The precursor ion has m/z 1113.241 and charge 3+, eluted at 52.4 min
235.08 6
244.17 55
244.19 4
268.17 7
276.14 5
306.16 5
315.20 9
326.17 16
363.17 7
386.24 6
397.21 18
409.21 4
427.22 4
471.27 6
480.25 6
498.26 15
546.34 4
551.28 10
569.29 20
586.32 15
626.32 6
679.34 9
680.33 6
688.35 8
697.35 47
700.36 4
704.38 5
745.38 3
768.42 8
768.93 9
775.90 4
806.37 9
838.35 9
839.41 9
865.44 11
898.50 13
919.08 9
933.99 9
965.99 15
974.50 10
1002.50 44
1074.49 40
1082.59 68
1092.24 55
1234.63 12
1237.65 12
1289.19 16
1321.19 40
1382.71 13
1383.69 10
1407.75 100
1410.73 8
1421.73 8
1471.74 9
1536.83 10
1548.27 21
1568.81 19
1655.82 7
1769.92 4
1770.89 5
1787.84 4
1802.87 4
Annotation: 235.08: internal-SM[Oxidation], 244.17: y2+, 268.17: b3+, 276.14: internal-M[Oxidation]K, 315.20: y3+, 326.17: internal-PVE, 363.17: internal-SM[Oxidation]K, 386.24: y4+, 397.21: b4+, 427.22: internal-PVET, 480.25: b5-H2O+, 498.26: b5+, 551.28: b6-H2O+, 569.29: b6+, 626.32: internal-PVETAQ, 679.34: b7-H2O+, 680.33: b7-NH3+, 697.35: b7+, 704.38: y14++, 768.42: y15++, 775.90: b16-H2O++, 865.44: b9+, 898.50: y9+, 965.99: b19++, 974.50: a10+, 1002.50: b10+, 1082.59: y11+, 1289.19: y26-CH4SO++, 1321.19: y26++, 1382.71: b14+, 1407.75: y14+, 1568.81: b16+, 1655.82: b17+, 1769.92: y17+, 1802.87: b18+
Possible identities:
1. APVETAQPAHPSPVSVSM[Oxidation]KPDLPSPLSSQAAPK, 0.99
Modifications: oxidation on M18; Elemental formula: C146H237N39O48S; Calculated monoisotopic mass: 3336.7024 Da; Explained intensity: 68%; Bond coverage: 17 of 32; From protein: Msx2-interacting protein (Spen, Q62504); Species: Mus musculus; Neutral mass: 3336.701 Da

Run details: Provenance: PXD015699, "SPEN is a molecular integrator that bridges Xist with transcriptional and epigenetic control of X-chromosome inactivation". This one is from Mus musculus. Conditions of this sample: material: nuclear extract; extract: GFP-trap immunoprecipitate. The digest was prepared with trypsin. Which instrument and fragmentation? Q Exactive HF-X and HCD.